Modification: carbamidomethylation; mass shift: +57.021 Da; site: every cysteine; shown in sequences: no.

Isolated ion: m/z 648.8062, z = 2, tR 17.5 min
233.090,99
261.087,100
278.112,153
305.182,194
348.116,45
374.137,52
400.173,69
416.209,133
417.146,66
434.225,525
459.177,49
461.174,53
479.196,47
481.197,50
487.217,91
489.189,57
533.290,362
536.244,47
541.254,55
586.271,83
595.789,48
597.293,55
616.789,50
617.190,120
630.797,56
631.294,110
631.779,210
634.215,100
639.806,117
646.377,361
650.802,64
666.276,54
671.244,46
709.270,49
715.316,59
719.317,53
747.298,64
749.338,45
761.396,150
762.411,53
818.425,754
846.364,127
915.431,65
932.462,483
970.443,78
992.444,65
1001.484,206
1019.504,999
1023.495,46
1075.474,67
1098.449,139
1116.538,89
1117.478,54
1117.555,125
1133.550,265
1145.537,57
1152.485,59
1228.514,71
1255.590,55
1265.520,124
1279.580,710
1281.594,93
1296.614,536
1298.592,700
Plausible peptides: {"YNSNGDLVETGK": 0.99}
Modified residues: none
Formula: C54H85N15O22
Precursor error: -1.2 ppm
Share of listed intensity explained: 60%
Bonds covered: 9 of 11
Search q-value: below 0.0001
Source protein: MORN repeat protein (Fjoh_0610, A5FMC4)
Species: Flavobacterium johnsoniae
Measured neutral mass: 1295.598 Da
Peak identities: b(2)-NH3 = 261.087 | b(2) = 278.112 | y(3) = 305.182 | b(3)-NH3 = 348.116 | y(4)-H2O = 416.209 | y(4) = 434.225 | b(4)-H2O = 461.174 | b(4) = 479.196 | y(5) = 533.290 | b(6)-NH3 = 634.215 | precursor-H2O^2 = 639.806 | y(6) = 646.377 | b(7)-NH3 = 747.298 | y(7) = 761.396 | y(8) = 818.425 | b(8)-NH3 = 846.364 | y(9)-NH3 = 915.431 | y(9) = 932.462 | b(9) = 992.444 | y(10)-H2O = 1001.484 | y(10) = 1019.504 | b(10)-H2O = 1075.474 | y(11)-NH3 = 1116.538 | y(11) = 1133.550 | precursor = 1296.614

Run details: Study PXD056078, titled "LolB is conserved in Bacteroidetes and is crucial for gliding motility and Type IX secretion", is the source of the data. The origin of the sample is Flavobacterium johnsoniae. Proteins were subjected to digestion with trypsin. Acquisition instrument: timsTOF Pro.